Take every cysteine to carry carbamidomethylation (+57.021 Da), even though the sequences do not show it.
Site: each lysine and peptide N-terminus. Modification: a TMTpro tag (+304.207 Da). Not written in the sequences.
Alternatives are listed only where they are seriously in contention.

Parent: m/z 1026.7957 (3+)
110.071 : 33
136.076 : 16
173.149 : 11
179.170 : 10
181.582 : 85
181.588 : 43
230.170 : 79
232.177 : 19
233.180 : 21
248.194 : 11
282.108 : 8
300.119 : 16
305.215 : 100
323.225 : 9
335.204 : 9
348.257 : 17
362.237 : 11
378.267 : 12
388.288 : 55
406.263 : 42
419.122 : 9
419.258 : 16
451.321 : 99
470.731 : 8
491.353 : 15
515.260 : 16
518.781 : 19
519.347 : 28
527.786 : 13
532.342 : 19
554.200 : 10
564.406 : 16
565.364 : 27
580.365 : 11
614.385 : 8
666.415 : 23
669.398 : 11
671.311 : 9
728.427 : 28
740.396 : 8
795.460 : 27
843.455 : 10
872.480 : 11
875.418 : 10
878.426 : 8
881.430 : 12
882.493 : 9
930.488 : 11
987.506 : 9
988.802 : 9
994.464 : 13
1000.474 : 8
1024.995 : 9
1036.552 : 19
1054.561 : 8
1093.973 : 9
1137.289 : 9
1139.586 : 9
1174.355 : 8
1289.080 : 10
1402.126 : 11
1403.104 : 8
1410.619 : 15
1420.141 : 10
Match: TIFESEQCEESNADARS[+79.9663]CEK
Match confidence: 0.85
Other candidates: TIFESEQCEES[+79.9663]NADARSCEK, 0.15
These differ only in where the modification sits.
Elemental formula: C110[13C]14H199N30[15N]4O50PS2
Calculated monoisotopic mass: 3077.3604 Da
Error: +1.6 ppm
Explained intensity: 34%
Protein: Uncharacterized protein (PF3D7_0723300, Q8IBM0)
Protein positions: 510-529
Taxon: Plasmodium falciparum
Identified fragments, assuming the first: 451.32 -> y_1, 580.37 -> y_2, 740.40 -> y_3, 406.26 -> b_1, 519.35 -> b_2, 666.42 -> b_3, 795.46 -> b_4, 882.49 -> b_5, 1139.59 -> b_7, 1036.55 -> y_6-H3PO4, 518.78 -> y_6-H3PO4++, 378.27 -> a_1, 491.35 -> a_2, 419.12 -> internal-CEE, 305.22 -> intact tag

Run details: The biological source of the sample is Plasmodium falciparum 3D7. Saponin-lysed schizonts, urea extraction, LysC/trypsin digestion, TMTpro 18-plex labelling, SMOAC (TiO2 and Fe-NTA) phosphopeptide enrichment, high-pH reversed-phase fractionation; nanoLC on 50 cm EASY-Spray column, Orbitrap DDA with HCD MS2 and SPS MS3. The sample: strain: 3D7; material: schizonts; treatment: compound 2 for 2 h then washout for 15 min; extract: phosphopeptides (SMOAC TiO2 and Fe-NTA), high pH reversed-phase fraction; tmt mix: PKG-GFP control, pkg T695A and pkg T695E lines (rapamycin treated), 3 biological x 2 technical replicates; fraction: 4. Digestion: trypsin. Measured on Orbitrap Eclipse (HCD).